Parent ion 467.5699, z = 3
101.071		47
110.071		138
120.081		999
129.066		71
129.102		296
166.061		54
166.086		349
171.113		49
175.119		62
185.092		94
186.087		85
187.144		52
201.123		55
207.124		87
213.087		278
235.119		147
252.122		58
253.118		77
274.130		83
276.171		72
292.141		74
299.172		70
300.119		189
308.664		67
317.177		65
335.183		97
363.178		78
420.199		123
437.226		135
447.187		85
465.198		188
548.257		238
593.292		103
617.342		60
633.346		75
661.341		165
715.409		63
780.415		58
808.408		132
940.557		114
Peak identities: 166.086 y1, 253.118 y2, 465.198 y4, 593.292 y5, 129.066 b2, 363.178 b4, 420.199 b5, 548.257 b6, 661.341 b7, 808.408 b8, 447.187 y4-H2O, 101.071 a2, 335.183 a4, 633.346 a7, 780.415 a8, 185.092 PD-CO internal, 186.087 GQ internal, 207.124 PH-CO internal, 213.087 PD internal, 235.119 PH internal, 276.171 FK internal, 292.141 GPH internal, 299.172 GQL internal, 300.119 PDS internal, 110.071 imm. H, 120.081 imm. F
Peptide call: AGPHGQLFKPDSF
Chance of being right: 0.99
Modifications: none
Monoisotopic mass: 1399.6884 Da
Backbone bonds with an ion: 9 of 12
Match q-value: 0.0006
Neutral mass: 1399.688 Da
Specificity: one end was not made by the enzyme

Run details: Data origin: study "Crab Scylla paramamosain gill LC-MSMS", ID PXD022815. The sample derives from Scylla paramamosain. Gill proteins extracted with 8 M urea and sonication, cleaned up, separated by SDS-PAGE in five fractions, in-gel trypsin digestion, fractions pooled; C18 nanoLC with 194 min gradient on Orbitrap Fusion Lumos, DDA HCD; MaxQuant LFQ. Peptides were generated by digestion with trypsin. Fragmentation was carried out by HCD, with Orbitrap Fusion Lumos as the instrument.